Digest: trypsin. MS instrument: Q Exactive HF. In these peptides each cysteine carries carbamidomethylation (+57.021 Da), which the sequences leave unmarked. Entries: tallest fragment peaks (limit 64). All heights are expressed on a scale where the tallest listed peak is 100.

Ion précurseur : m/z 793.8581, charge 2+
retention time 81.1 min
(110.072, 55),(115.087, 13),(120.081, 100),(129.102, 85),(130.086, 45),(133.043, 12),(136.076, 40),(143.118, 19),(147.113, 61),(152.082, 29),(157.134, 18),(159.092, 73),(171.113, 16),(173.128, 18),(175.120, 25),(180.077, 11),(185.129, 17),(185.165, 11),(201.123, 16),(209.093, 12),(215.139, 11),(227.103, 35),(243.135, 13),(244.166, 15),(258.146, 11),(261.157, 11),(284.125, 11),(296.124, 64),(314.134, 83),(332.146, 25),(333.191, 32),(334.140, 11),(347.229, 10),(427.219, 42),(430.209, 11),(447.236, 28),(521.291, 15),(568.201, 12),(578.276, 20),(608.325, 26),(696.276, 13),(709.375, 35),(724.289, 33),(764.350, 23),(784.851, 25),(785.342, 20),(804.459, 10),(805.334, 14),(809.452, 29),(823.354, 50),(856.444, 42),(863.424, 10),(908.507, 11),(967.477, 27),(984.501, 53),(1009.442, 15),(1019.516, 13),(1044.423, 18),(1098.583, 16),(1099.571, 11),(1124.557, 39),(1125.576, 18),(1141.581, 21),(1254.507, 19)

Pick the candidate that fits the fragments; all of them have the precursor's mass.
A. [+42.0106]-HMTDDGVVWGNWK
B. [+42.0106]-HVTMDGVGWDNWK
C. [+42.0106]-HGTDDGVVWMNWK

Choice C ([+42.0106]-HGTDDGVVWMNWK). The counts of b and y ions that match are 5 for A, 5 for B and 13 for C.

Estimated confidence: good
Peak assignments:
H immonium 110.072
y1-H2O 129.102
y1-NH3 130.086
y1 147.113
a1 152.082
W immonium 159.092
b1 180.077
y2 333.191
y3-NH3 430.209
y3 447.236
b5 568.201
y4 578.276
b7 724.289
y5 764.350
prec-H2O^2 784.851
prec-NH3^2 785.342
b8 823.354
y6 863.424
b9 1009.442
y8 1019.516
b11 1254.507